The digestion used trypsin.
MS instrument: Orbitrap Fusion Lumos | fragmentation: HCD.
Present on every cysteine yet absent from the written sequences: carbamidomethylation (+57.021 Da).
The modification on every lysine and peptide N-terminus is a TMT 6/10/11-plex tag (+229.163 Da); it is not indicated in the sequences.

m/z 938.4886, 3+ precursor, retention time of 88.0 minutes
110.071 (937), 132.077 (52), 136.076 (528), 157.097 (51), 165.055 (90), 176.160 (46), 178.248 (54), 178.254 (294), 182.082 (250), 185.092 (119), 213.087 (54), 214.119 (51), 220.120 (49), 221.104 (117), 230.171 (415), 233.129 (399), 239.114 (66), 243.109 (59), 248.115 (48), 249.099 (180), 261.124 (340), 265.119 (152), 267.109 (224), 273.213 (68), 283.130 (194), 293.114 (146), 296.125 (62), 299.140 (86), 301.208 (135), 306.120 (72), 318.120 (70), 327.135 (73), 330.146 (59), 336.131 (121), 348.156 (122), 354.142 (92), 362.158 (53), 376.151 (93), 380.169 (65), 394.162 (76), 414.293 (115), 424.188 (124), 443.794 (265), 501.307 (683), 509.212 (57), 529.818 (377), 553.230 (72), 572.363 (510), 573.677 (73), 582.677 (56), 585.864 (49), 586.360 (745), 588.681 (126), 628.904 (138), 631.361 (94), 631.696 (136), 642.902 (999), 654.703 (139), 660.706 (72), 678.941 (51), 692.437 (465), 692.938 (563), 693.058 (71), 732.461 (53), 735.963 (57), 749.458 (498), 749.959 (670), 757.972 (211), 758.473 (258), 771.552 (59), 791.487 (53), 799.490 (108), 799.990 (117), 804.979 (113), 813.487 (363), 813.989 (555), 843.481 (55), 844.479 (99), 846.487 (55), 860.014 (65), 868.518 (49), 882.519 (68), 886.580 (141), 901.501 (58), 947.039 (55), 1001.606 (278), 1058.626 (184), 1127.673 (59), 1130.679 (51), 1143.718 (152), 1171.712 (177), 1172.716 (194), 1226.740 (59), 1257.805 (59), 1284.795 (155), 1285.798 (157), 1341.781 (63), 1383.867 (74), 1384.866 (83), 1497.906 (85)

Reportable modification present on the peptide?
No reportable modification.

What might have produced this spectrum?
ALKDDGILVNQHESPYYETY
Reliability: firm, 99%

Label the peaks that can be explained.
110.071	immonium H
136.076	immonium Y
157.097	internal-SP-CO
182.082	y1
185.092	internal-SP
214.119	internal-VN
230.171	whole tag
233.129	internal-PY-CO
239.114	internal-HE-CO
243.109	internal-NQ
249.099	internal-HE-H2O
261.124	internal-PY
265.119	y2-H2O
267.109	internal-HE
273.213	a1
283.130	y2
293.114	internal-YE
299.140	internal-YY-CO
301.208	b1
327.135	internal-YY
330.146	internal-SPY-H2O
336.131	internal-HES-H2O
348.156	internal-SPY
354.142	internal-HES
380.169	internal-NQH
394.162	y3-H2O
414.293	b2
424.188	internal-PYY
443.794	b4++
501.307	b5++
509.212	internal-NQHE
529.818	b6++
553.230	internal-PYYE
586.360	b7++
642.902	b8++
692.437	b9++
692.938	b9++ M+1
749.458	b10++
749.959	b10++ M+1
771.552	b3
804.979	b11-NH3++
813.487	b11++
813.989	b11++ M+1
886.580	b4
1001.606	b5
1058.626	b6
1143.718	a7
1171.712	b7
1172.716	b7 M+1
1284.795	b8
1285.798	b8 M+1
1383.867	b9
1384.866	b9 M+1
1497.906	b10